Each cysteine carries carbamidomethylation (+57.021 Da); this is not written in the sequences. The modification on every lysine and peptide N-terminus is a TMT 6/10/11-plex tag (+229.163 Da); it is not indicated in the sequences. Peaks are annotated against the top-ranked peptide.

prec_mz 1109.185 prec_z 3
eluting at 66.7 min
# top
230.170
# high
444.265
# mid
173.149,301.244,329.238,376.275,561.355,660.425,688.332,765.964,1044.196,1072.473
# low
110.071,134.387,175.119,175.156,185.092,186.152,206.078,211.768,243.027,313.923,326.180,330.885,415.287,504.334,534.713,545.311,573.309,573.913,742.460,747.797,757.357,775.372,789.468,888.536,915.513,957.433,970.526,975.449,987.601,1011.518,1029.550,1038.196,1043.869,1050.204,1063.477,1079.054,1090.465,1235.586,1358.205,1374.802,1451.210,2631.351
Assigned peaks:
| m/z | ion |
|---|---|
| 230.17 | intact tag |
| 301.24 | a1 |
| 329.24 | b1 |
| 376.28 | y1 |
| 415.29 | int. GK |
| 444.27 | b2 |
| 504.33 | y2 |
| 545.31 | a3 |
| 561.36 | y3 |
| 573.31 | b3 |
| 660.43 | y4 |
| 688.33 | b4 |
| 757.36 | b5-18 |
| 765.96 | y10(2+) |
| 775.37 | b5 |
| 789.47 | y5 |
| 888.54 | y6 |
| 957.43 | b7-18 |
| 975.45 | b7 |
| 987.60 | y7 |
| 1072.47 | b8-18 |
| 1090.47 | b8 |
Sequence: VDEDSAEDT(ph)QS(ph)NDGKEVVEVGQK [0.80]; VDEDS(ph)AEDTQS(ph)NDGKEVVEVGQK [0.15]; VDEDS(ph)AEDT(ph)QSNDGKEVVEVGQK [0.05]
Positional isomers that this scan does not fully resolve.
Taxon: Homo sapiens

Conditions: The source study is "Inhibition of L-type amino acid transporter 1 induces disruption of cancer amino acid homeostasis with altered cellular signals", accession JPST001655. The material is from Homo sapiens. Tryptic phosphopeptides enriched by Fe(III)-IMAC, TMT 10-plex labeled, mixed, high pH C18 fractionated; nano LC-MS/MS on Q Exactive, MS2-based TMT quantitation. Experimental condition: material: biliary tract cancer cells; strain: KKU-100; time: 15 min; extract: Fe(III)-IMAC phosphopeptide enrichment. For digestion, trypsin was used. Spectra were acquired on Q Exactive.